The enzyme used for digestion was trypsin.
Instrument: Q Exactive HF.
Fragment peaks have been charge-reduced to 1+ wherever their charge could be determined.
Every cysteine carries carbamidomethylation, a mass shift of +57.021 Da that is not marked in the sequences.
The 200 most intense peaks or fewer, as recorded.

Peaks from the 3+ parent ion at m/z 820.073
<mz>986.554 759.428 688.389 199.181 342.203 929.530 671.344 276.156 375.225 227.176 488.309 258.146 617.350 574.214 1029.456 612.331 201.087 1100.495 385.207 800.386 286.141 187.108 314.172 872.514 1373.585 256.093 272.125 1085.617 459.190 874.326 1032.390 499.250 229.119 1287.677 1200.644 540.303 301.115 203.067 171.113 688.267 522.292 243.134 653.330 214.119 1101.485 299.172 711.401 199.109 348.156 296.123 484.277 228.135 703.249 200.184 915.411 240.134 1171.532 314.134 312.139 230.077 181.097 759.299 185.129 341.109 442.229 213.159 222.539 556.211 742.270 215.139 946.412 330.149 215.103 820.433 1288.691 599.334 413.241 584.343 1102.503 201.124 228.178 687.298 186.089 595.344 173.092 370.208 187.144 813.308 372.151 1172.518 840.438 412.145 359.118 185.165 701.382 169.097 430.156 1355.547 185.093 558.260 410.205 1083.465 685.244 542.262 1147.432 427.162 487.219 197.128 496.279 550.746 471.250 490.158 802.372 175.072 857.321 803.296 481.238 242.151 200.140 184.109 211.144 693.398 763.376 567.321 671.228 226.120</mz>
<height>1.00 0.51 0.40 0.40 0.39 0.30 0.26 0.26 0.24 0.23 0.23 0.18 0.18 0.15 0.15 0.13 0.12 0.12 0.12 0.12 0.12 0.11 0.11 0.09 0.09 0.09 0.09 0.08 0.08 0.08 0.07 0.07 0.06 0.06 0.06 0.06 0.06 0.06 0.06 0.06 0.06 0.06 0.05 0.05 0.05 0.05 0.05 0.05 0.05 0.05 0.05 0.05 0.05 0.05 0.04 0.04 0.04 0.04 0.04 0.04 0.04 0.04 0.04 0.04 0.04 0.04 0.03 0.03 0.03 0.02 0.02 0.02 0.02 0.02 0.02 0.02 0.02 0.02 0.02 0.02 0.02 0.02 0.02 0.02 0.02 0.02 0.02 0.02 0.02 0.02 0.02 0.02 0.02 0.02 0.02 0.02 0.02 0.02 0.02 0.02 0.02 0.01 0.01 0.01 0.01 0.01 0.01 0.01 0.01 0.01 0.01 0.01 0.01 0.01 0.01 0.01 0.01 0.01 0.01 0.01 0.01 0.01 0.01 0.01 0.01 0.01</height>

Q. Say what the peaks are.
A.
276.16 y(2) +EK
375.23 y(3) +V
488.31 y(4) +L
617.35 y(5) +E
688.39 y(6) +A
759.43 y(7) +A
872.51 y(8) +L
929.53 y(9) +G
986.55 y(10) +G
1085.62 y(11) +V
1200.64 y(12) +D
1287.68 y(13) +S
227.18 b(2) +LL
342.20 b(3) +D
540.30 b(5) +PT
671.34 b(6) +M
800.39 b(7) +E
915.41 b(8) +D
1029.46 b(9) +N
1100.50 b(10) +A
1171.53 b(11) +A
1373.59 b(13) +SD
258.15 y(2)-H2O
599.33 y(5)-H2O
522.29 b(5)-H2O
653.33 b(6)-H2O
1083.47 b(10)-NH3
199.18 a(2)
171.11 GL internal
173.09 AE-CO internal
175.07 SD-CO internal
181.10 PT-H2O internal
185.13 LA internal
185.17 LV-CO internal
186.09 NA internal
187.11 DV-CO internal
199.11 PT internal
201.09 AE internal
201.12 LD-CO internal
203.07 SD internal
213.16 LV internal
214.12 VGG internal
215.10 DV internal
215.14 EL-CO internal
228.14 GGL internal
229.12 LD internal
230.08 DN internal
242.15 GLA internal
243.13 EL internal
272.13 DVG internal
296.12 DPT-H2O internal
299.17 GGLA internal
301.12 DNA internal
312.14 PTM-H2O internal
314.13 DPT internal
314.17 AEL internal
330.15 PTM internal
341.11 EDN-H2O internal
359.12 EDN internal
372.15 DNAA internal
385.21 LAAE internal
413.24 AELV internal
430.16 EDNA internal
459.19 PTME internal
490.16 MEDN internal
200.18 a(2) M+1
228.18 b(2) M+1
1288.69 y(13) M+1

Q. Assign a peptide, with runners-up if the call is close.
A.
1. LLDPTMEDNAASDVGGLAAELVEK (0.99)

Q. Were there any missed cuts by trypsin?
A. It has none.

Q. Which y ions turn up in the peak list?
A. y2, y3, y4, y5, y6, y7, y8, y9, y10, y11, y12 and y13.